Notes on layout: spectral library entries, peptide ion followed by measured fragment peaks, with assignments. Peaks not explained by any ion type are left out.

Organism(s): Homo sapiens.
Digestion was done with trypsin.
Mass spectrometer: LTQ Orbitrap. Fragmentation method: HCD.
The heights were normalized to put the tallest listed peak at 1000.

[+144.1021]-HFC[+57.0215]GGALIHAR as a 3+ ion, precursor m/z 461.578
110.07, 128 imm. H / 120.08, 528 imm. F / 145.11, 211 tag ion / 158.09, 144 y1-NH3 / 175.12, 533 y1
181.11, 54 internal HA-CO / 209.10, 141 internal HA / 229.13, 68 y2-NH3 / 246.16, 152 y2 / 251.15, 158 internal IH
282.17, 142 b1 / 366.19, 94 y3-NH3 / 383.21, 899 y3 / 496.30, 1000 y4 / 609.38, 330 y5
680.42, 73 y6 / 703.31, 351 b5 / 737.44, 61 y7 / 746.35, 82 a6 / 774.35, 299 b6
794.46, 92 y8
Match probability: 0.99